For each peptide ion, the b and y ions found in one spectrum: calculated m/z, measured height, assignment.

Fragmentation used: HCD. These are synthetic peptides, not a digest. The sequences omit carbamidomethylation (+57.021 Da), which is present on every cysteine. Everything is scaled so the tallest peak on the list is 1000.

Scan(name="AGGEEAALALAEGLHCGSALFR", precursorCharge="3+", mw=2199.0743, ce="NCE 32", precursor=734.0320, data=[(1501.758, 86, "y14"), (1430.721, 133, "y13"), (1317.637, 315, "y12"), (1246.600, 225, "y11"), (1117.557, 324, "y10"), (1060.536, 90, "y9"), (1036.515, 31, "y20^2+"), (1008.004, 29, "y19^2+"), (947.452, 511, "y8"), (943.483, 230, "y18^2+"), (878.962, 515, "y17^2+"), (843.443, 712, "y16^2+"), (810.393, 448, "y7"), (807.925, 794, "y15^2+"), (751.383, 1000, "y14^2+"), (715.864, 641, "y13^2+"), (699.331, 93, "b8"), (659.322, 489, "y12^2+"), (650.362, 217, "y6"), (623.803, 217, "y11^2+"), (593.341, 47, "y5"), (586.247, 170, "b7"), (559.282, 255, "y10^2+"), (530.771, 56, "y9^2+"), (515.210, 196, "b6"), (506.309, 72, "y4"), (474.229, 261, "y8^2+"), (444.173, 183, "b5"), (435.271, 49, "y3"), (322.187, 72, "y2"), (315.130, 303, "b4"), (186.087, 262, "b3"), (175.119, 151, "y1"), (129.066, 118, "b2")])

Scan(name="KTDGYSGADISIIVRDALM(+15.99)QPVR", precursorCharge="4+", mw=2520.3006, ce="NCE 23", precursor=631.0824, data=[(1008.463, 63, "b10"), (938.494, 44, "b18^2+"), (907.004, 12, "y16^2+"), (895.379, 234, "b9"), (881.952, 50, "b17^2+"), (871.485, 70, "y15^2+"), (813.972, 107, "y14^2+"), (780.352, 43, "b8"), (759.418, 15, "y6"), (757.430, 709, "y13^2+"), (713.914, 758, "y12^2+"), (709.315, 32, "b7"), (675.010, 21, "b19^3+"), (661.335, 27, "b13^2+"), (657.372, 1000, "y11^2+"), (652.294, 21, "b6"), (646.334, 47, "y5"), (600.830, 268, "y10^2+"), (565.262, 26, "b5"), (564.625, 12, "b16^3+"), (551.295, 41, "y9^2+"), (542.984, 45, "y14^3+"), (505.289, 31, "y13^3+"), (504.735, 70, "b10^2+"), (499.299, 55, "y4"), (476.278, 97, "y12^3+"), (448.193, 69, "b9^2+"), (438.583, 38, "y11^3+"), (380.213, 10, "y6^2+"), (371.240, 48, "y3"), (323.671, 26, "y5^2+"), (175.119, 20, "y1")])

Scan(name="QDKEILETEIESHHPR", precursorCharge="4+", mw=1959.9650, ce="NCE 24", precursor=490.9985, data=[(875.448, 30, "y7"), (762.364, 73, "y6"), (727.398, 60, "b6"), (674.336, 142, "y11^2+"), (633.322, 70, "y5"), (617.794, 856, "y10^2+"), (614.314, 250, "b5"), (611.643, 64, "y15^3+"), (573.300, 55, "y14^3+"), (553.273, 1000, "y9^2+"), (546.290, 15, "y4"), (502.749, 255, "y8^2+"), (501.230, 20, "b4"), (479.248, 51, "b8^2+"), (449.893, 66, "y11^3+"), (438.228, 279, "y7^2+"), (428.724, 84, "b7^2+"), (412.199, 12, "y10^3+"), (409.231, 84, "y3"), (381.686, 68, "y6^2+"), (372.188, 12, "b3"), (369.184, 116, "y9^3+"), (364.203, 80, "b6^2+"), (317.164, 104, "y5^2+"), (307.661, 16, "b5^2+"), (273.648, 12, "y4^2+"), (272.172, 127, "y2"), (244.093, 12, "b2"), (175.119, 15, "y1")])

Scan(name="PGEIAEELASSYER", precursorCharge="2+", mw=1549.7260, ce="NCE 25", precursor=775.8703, data=[(1453.681, 152, "y13"), (1396.659, 75, "y12"), (1376.622, 45, "b13"), (1267.616, 255, "y11"), (1154.532, 1000, "y10"), (1084.516, 172, "b11"), (1083.495, 667, "y9"), (997.484, 57, "b10"), (954.453, 493, "y8"), (910.452, 168, "b9"), (839.415, 217, "b8"), (825.410, 451, "y7"), (727.344, 22, "y13^2+"), (726.330, 258, "b7"), (712.326, 617, "y6"), (641.289, 528, "y5"), (597.288, 232, "b6"), (554.257, 146, "y4"), (468.245, 313, "b5"), (467.225, 59, "y3"), (397.208, 519, "b4"), (304.162, 40, "y2"), (284.124, 657, "b3"), (175.119, 95, "y1"), (155.081, 114, "b2")])

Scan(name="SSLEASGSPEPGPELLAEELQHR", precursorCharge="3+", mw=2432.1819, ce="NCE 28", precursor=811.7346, data=[(1488.781, 102, "y13"), (1391.728, 20, "y12"), (1334.706, 38, "y11"), (1108.611, 30, "y9"), (1073.524, 78, "y20^2+"), (1009.003, 310, "y19^2+"), (995.527, 66, "y8"), (973.484, 415, "y18^2+"), (929.968, 308, "y17^2+"), (901.458, 179, "y16^2+"), (882.443, 94, "y7"), (857.942, 747, "y15^2+"), (809.415, 27, "y14^2+"), (744.894, 1000, "y13^2+"), (719.321, 56, "b8"), (696.367, 14, "y12^2+"), (682.363, 38, "y5"), (667.857, 46, "y11^2+"), (632.289, 19, "b7"), (575.267, 42, "b6"), (553.320, 61, "y4"), (488.235, 95, "b5"), (440.236, 49, "y3"), (417.198, 156, "b4"), (406.206, 10, "y6^2+"), (312.178, 21, "y2"), (288.155, 77, "b3"), (175.119, 64, "y1"), (175.071, 40, "b2")])